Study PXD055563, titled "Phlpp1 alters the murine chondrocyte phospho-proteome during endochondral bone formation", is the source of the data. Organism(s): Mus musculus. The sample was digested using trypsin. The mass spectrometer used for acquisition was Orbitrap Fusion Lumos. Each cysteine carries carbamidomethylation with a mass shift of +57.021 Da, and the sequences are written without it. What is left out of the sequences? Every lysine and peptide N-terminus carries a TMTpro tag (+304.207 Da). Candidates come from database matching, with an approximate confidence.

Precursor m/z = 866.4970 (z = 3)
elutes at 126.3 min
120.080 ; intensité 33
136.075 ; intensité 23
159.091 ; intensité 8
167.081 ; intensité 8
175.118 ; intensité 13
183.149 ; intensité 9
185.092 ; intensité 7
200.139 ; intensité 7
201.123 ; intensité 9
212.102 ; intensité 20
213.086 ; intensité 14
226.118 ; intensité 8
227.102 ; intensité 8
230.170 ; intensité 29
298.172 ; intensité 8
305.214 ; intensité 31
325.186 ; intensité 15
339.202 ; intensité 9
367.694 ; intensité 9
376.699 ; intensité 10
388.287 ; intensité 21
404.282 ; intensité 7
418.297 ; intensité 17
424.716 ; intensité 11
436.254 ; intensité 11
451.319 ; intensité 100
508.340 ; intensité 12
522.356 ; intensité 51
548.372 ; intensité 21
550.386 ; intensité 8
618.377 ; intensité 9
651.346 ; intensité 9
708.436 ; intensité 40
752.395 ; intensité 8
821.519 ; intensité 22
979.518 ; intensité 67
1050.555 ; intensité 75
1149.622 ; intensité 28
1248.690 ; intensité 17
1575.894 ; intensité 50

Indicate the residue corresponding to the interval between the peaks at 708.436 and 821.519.
The interval measures 113.083 and matches leucine or isoleucine (L/I), residue mass 113.084.

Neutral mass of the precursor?
The value is 2596.469 Da, the product of (m/z − 1.00728) and 3.

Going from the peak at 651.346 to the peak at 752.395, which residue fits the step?
Taking the difference yields 101.049, in agreement with threonine (T), residue mass 101.048.

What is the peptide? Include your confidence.
#1 MTNTNLAVVFGPNLLWAK [0.99]

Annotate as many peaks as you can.
y1 451.319, y2 522.356, y3 708.436, y4 821.519, b1 436.254, b3 651.346, b4 752.395, b6 979.518, b7 1050.555, b8 1149.622, b9 1248.690, internal PN 212.102, internal PNL 325.186, Imm-F 120.080, Imm-W 159.091, whole tag 305.214

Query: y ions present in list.
y1, y2, y3 and y4.